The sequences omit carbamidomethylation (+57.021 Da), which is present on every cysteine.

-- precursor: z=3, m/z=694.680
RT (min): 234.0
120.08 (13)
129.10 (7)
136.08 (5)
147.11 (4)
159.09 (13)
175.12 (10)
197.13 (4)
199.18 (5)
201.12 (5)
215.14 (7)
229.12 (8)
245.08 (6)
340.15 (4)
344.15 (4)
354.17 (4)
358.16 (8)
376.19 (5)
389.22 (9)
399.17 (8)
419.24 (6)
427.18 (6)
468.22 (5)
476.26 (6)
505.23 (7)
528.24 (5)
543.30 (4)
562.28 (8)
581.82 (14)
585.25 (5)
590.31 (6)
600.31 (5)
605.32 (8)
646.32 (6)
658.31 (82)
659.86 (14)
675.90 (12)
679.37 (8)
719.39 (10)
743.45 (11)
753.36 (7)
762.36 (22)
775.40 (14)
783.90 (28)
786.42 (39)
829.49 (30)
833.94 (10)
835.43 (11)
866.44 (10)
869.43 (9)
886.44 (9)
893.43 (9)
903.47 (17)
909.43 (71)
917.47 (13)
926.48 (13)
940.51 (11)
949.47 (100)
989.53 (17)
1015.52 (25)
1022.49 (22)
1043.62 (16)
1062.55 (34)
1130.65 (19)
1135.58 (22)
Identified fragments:
175.12,y1 +R
389.22,y3 +VD
658.31,y6 +PGD
786.42,y7 +K
949.47,y8 +Y
1062.55,y9 +L
605.32,y10++ +F
719.39,y12++ +LD
783.90,y13++ +E
926.48,y15++ +WV
917.47,y15-H2O++
399.17,b3-H2O
201.12,int VE-CO
229.12,int VE
340.15,int ELD-H2O
358.16,int ELD
376.19,int LDF
505.23,int ELDF
120.08,F immonium
136.08,Y immonium
159.09,W immonium
Possible identities:
1. ETWVELDFLYKPGDVDR (0.99)
Modified residues: none; Chemical formula: C96H140N22O30; Monoisotopic mass: 2081.0106 Da; Protein: Lipase maturation factor 2 (BN1205_053120, B9QHF5); Organism: Toxoplasma gondii; Observed mass: 2081.018 Da; Order taken from the database: E1-T2, W3-V4, L6-D7, P12-D14, V15-D16

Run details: Species in the dataset: Homo sapiens and Toxoplasma gondii RH. The study tests whether the transcription factors AP2XII-1 and AP2XI-2 repress merozoite genes in Toxoplasma tachyzoites. Human fibroblasts were infected with an RH strain in which both factors carry auxin-inducible degrons. The cells were treated with indole-3-acetic acid for 24, 32 or 48 h or mock-treated, and whole-proteome changes were measured in three biological replicates per condition. The sample: strain: RH AP2XII-1 mAID / AP2XI-2 mAID; material: infected human foreskin fibroblast cells; genotype: AP2XII-1 and AP2XI-2 conditional double knockdown (auxin-inducible degron); treatment: indole-3-acetic acid (AP2 depletion); time: 48 h; medium: DMEM with 10% fetal bovine serum. Digestion of the proteins employed trypsin. Tandem mass spectra were obtained on Q Exactive HF.